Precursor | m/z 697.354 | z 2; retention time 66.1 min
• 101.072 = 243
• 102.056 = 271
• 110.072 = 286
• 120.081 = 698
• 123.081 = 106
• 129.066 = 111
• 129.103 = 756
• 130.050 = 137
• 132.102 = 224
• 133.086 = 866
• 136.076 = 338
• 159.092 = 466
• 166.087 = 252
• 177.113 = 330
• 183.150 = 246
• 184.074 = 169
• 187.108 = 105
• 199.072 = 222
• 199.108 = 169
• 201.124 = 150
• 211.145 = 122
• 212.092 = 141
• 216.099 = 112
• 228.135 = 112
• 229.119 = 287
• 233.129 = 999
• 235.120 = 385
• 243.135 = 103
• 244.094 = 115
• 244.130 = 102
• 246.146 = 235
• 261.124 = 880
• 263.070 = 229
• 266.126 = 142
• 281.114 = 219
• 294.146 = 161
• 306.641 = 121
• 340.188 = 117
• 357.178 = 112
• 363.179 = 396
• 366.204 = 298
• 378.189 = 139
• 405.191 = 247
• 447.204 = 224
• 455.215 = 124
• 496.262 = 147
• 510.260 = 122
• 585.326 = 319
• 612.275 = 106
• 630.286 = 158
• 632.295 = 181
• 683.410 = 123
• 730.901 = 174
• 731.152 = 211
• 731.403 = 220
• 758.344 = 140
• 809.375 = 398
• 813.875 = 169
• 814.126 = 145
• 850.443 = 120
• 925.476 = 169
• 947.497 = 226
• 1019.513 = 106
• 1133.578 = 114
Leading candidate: PYWPHQPIENL [99%]
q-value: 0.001; Source protein: ATP synthase peripheral stalk subunit d, mitochondrial (Atp5pd, Q9DCX2); Protein positions: 151-161; Protein's organism: Mus musculus; Neutral mass: 1392.693 Da; Residues whose order the peaks leave open: P1-Y2, H5-Q6, P7-I8
Annotated peaks:
• 101.072 = 243 <Imm-Q>
• 102.056 = 271 <Imm-E>
• 110.072 = 286 <Imm-H>
• 120.081 = 698 <none>
• 123.081 = 106 <none>
• 129.066 = 111 <none>
• 129.103 = 756 <none>
• 130.050 = 137 <none>
• 132.102 = 224 <y1>
• 133.086 = 866 <none>
• 136.076 = 338 <Imm-Y>
• 159.092 = 466 <Imm-W>
• 166.087 = 252 <none>
• 177.113 = 330 <none>
• 183.150 = 246 <none>
• 184.074 = 169 <none>
• 187.108 = 105 <none>
• 199.072 = 222 <none>
• 199.108 = 169 <none>
• 201.124 = 150 <none>
• 211.145 = 122 <none>
• 212.092 = 141 <none>
• 216.099 = 112 <none>
• 228.135 = 112 <y2-H2O>
• 229.119 = 287 <y2-NH3>
• 233.129 = 999 <a2>
• 235.120 = 385 <none>
• 243.135 = 103 <none>
• 244.094 = 115 <none>
• 244.130 = 102 <none>
• 246.146 = 235 <y2>
• 261.124 = 880 <b2>
• 263.070 = 229 <none>
• 266.126 = 142 <none>
• 281.114 = 219 <none>
• 294.146 = 161 <none>
• 306.641 = 121 <none>
• 340.188 = 117 <int(PIE)>
• 357.178 = 112 <y3-H2O>
• 363.179 = 396 <int(PHQ)>
• 366.204 = 298 <none>
• 378.189 = 139 <none>
• 405.191 = 247 <b6++>
• 447.204 = 224 <b3>
• 455.215 = 124 <none>
• 496.262 = 147 <none>
• 510.260 = 122 <b8++>
• 585.326 = 319 <y5>
• 612.275 = 106 <none>
• 630.286 = 158 <none>
• 632.295 = 181 <none>
• 683.410 = 123 <none>
• 730.901 = 174 <none>
• 731.152 = 211 <none>
• 731.403 = 220 <none>
• 758.344 = 140 <none>
• 809.375 = 398 <b6>
• 813.875 = 169 <none>
• 814.126 = 145 <none>
• 850.443 = 120 <y7>
• 925.476 = 169 <none>
• 947.497 = 226 <y8>
• 1019.513 = 106 <b8>
• 1133.578 = 114 <y9>

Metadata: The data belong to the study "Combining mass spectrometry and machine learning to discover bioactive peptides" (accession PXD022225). The sample was taken from Mus musculus. The sample: material: brain; strain: C57BL/KS; genotype: Lepr db/+; health: lean control; time: age 15 weeks. The spectra come from peptides that were not subjected to protease digestion. The method of fragmentation was HCD.